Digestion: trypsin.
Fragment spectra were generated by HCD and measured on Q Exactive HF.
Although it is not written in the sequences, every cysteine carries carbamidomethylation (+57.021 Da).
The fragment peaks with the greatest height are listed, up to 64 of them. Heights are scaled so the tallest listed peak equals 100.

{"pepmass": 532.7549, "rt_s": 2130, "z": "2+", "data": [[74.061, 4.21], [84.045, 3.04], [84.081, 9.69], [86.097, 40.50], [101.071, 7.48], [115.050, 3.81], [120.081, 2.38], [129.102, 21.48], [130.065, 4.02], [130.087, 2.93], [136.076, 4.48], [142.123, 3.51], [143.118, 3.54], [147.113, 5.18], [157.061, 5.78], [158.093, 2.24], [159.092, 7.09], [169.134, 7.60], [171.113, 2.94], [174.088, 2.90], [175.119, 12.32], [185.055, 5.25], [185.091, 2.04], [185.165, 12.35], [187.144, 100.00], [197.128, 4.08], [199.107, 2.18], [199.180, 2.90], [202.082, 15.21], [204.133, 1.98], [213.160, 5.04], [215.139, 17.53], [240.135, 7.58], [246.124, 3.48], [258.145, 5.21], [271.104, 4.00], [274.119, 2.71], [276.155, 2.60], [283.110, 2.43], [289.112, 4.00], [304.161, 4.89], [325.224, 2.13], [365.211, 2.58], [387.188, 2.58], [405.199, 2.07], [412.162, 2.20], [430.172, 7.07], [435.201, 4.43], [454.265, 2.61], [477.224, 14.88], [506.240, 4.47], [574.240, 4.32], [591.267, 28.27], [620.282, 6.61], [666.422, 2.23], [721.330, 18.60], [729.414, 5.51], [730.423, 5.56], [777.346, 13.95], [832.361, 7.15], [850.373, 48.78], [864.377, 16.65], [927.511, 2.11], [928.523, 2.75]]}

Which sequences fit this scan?
- TIETNAMER: 99%

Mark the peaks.
74.061 = a1, 84.045 = immonium E-H2O, 86.097 = immonium L/I, 158.093 = y1-NH3, 175.119 = y1, 187.144 = a2, 197.128 = b2-H2O, 215.139 = b2, 304.161 = y2, 435.201 = y3, 506.240 = y4, 620.282 = y5, 721.330 = y6, 832.361 = y7-H2O, 850.373 = y7
Probably co-isolated: IVEKPVPTPVKEEK, charge 3, m/z 531.65; its peaks: 147.113 = y1, 213.160 = b2, 276.155 = y2, 405.199 = y3, 666.422 = b6, 729.414 = y6, 927.511 = y8